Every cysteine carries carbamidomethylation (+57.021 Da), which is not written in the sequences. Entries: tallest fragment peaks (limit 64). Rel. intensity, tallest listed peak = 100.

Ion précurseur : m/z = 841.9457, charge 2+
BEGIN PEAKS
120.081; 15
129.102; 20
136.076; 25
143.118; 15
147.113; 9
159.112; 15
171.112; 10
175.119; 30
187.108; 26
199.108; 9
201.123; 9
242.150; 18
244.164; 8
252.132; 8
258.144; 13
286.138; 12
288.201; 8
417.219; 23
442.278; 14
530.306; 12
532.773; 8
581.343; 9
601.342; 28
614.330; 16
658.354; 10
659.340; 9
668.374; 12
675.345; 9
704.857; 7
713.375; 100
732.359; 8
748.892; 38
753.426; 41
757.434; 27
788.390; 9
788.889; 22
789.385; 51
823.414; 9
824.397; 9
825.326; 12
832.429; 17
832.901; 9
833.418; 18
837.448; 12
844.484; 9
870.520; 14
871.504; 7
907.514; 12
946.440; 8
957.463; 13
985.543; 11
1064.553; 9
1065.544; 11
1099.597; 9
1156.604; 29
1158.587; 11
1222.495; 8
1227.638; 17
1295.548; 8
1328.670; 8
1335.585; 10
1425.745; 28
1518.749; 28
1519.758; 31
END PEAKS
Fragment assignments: y1 +R at 175.119, y4 +GAN at 417.219, y5 +L at 530.306, y6 +A at 601.342, y8 +GV at 757.434, y9 +L at 870.520, y10 +D at 985.543, y11 +N at 1099.597, y12 +G at 1156.604, y13 +A at 1227.638, y13^2 at 614.330, y15 +PT at 1425.745, y15^2 at 713.375, y16^2 +A at 748.892, b2 +SV at 187.108, b3 +A at 258.144, y15-NH3^2 at 704.857, a2 at 159.112, p-NH3^2 at 833.418, internal VA-CO at 143.118, internal VA at 171.112, internal PT at 199.108, internal ALG at 242.150, internal DLG at 286.138
Proposed sequence: SVAPTAGNDLGVALGANR, probability 99%
Modified residues: none
Calculated mass: 1681.8747 Da
Matched intensity: 49%
Backbone bonds with an ion: 12 of 17
Order not fixed by the main ion series: S1-V2, P4-T5, G11-V12, G15-N17

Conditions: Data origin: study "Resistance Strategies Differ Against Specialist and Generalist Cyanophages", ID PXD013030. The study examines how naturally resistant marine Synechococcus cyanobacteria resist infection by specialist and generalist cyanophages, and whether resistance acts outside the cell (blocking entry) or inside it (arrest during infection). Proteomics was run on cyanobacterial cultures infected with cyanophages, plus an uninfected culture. The protease here was trypsin. Instrument: Q Exactive; fragmentation: HCD.